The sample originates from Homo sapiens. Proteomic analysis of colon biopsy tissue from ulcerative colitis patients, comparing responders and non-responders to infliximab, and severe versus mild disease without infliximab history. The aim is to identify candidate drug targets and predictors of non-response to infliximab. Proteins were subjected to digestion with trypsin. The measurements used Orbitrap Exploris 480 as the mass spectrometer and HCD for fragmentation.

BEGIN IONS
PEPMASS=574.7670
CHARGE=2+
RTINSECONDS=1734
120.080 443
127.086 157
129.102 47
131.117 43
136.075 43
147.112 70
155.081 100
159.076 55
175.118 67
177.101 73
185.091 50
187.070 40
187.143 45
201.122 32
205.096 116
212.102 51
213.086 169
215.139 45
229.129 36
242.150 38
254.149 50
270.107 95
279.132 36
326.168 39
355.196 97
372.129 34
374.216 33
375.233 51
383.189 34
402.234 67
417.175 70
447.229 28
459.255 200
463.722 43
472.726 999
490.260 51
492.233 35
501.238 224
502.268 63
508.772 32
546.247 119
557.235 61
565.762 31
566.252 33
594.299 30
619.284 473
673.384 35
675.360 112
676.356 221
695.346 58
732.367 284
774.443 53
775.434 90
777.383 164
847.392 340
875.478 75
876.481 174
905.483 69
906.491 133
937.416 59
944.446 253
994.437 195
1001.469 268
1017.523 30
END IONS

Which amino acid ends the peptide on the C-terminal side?
That is lysine (K).

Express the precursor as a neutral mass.
A neutral mass of 1147.519 Da follows from (m/z − 1.00728) × 2.

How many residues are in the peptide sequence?
Length: 11 residues.

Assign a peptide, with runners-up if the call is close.
FGPDIC(+57.02)GPGTK - highly likely, 90%

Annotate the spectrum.
472.726 y(9)++
619.284 y(6)
120.080 Imm-F
847.392 y(8)
732.367 y(7)
1001.469 y(10)
944.446 y(9)
501.238 y(10)++
459.255 y(5)
213.086 internal PD
127.086 internal GP-CO
205.096 b(2)
155.081 internal GP
270.107 internal GPD
177.101 a(2)
147.112 y(1)
417.175 b(4)
402.234 y(4)
159.076 internal GT
212.102 internal GPG
185.091 internal PD-CO
129.102 y(1)-H2O
463.722 y(9)-H2O++
326.168 internal PDI
492.233 y(10)-H2O++
383.189 internal GPDI
566.252 precursor-NH3++
565.762 precursor-H2O++

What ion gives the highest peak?
At m/z 472.726 the ion is y(9)++, which denotes the last 9 residues (PDICGPGTK), charge 2+.